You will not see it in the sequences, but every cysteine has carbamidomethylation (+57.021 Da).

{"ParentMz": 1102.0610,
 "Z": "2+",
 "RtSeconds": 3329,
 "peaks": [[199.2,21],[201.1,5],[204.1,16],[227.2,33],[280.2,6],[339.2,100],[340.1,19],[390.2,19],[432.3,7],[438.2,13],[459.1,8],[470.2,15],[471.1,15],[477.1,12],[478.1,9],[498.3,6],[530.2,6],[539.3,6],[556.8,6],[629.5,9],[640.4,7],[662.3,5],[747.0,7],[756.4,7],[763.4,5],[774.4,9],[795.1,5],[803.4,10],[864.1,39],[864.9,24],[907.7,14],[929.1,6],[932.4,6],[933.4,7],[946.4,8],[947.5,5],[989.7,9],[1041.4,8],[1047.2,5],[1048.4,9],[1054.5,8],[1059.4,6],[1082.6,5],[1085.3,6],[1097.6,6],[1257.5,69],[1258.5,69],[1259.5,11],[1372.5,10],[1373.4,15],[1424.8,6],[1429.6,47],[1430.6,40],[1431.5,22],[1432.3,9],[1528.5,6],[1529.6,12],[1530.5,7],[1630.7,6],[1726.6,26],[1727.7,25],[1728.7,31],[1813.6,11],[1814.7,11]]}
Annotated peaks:
339.2 y3
438.2 y4
539.3 y5
640.4 y6
803.4 y7
932.4 y8
1257.5 y11
629.5 y11++
1372.5 y12
1429.6 y13
1528.5 y14
1726.6 y16
864.1 y16++
1813.6 y17
907.7 y17++
227.2 b2
390.2 b3
477.1 b4
774.4 b7
946.4 b9
459.1 b4-H2O
756.4 b7-H2O
199.2 a2
947.5 b9 13C
1430.6 y13 13C
1727.7 y16 13C
1814.7 y17 13C
Matches:
#1 IIYSPTVGDPIDEYTTVPGR[Label:13C(6)15N(4)] (prob. 99%)
PTMs: a heavy SILAC label on R20 | Molecular formula: C93[13C]6H153N19[15N]4O33 | Mass error: -0.4 ppm | Share of listed intensity explained: 58% | Source protein: Collagen alpha-1(XII) chain (COL12A1, A0A4X1UX90) | Location: 2059-2078 | Measured neutral mass: 2202.107 Da

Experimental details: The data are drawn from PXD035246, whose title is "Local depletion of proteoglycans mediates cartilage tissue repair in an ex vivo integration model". Derived from Sus scrofa domesticus. Conditions of this sample: material: articular cartilage explant; medium: SILAC DMEM with 10% dialyzed FBS, heavy arginine and lysine. The protein sample was treated with trypsin for digestion. MS instrument: Orbitrap Fusion Lumos | fragmentation: HCD. The fragment scans are low resolution (about ±0.5 m/z).